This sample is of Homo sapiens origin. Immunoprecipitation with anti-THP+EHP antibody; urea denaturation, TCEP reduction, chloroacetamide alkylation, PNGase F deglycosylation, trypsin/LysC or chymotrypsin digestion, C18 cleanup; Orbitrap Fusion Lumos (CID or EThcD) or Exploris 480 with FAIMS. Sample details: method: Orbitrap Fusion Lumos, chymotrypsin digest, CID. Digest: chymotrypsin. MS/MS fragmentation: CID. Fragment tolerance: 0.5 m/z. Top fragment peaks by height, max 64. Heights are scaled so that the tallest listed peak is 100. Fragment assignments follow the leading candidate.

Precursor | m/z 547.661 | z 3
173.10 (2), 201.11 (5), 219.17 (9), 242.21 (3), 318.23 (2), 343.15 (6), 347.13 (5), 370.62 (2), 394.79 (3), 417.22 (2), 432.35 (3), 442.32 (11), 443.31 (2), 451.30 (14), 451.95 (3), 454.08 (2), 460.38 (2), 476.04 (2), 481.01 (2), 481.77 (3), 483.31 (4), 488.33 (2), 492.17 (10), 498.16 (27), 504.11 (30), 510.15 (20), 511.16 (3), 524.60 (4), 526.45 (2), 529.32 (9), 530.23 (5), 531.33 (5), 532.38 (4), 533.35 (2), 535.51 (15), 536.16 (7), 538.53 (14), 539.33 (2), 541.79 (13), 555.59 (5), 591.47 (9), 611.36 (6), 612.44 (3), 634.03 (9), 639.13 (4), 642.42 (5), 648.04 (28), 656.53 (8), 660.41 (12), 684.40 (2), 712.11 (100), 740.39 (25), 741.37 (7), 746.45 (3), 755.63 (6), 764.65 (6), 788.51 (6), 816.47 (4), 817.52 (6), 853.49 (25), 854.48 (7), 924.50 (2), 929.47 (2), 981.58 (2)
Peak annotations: {"219.17": "y2", "347.13": "y3", "460.38": "y4", "531.33": "y5", "660.41": "y6", "788.51": "y7", "451.30": "y8++", "764.65": "y13++", "510.15": "y13+++", "483.31": "b4", "611.36": "b5", "740.39": "b6", "853.49": "b7", "981.58": "b8", "591.47": "b10++", "648.04": "b11++", "712.11": "b12++", "201.11": "y2-H2O", "642.42": "y6-H2O", "442.32": "y4-H2O or y8-H2O++", "504.11": "b13+++ or y13-H2O+++", "541.79": "parent-H2O+++", "612.44": "b5 M+1", "741.37": "b6 M+1", "854.48": "b7 M+1"}
First choice: IRNVQELKEAIKSL (99%)
Molecular formula: C72H129N21O22; Calculated monoisotopic mass: 1639.9621 Da; Backbone bonds with an ion: 10 of 13; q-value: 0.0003; Protein's organism: Homo sapiens; Measured neutral mass: 1639.961 Da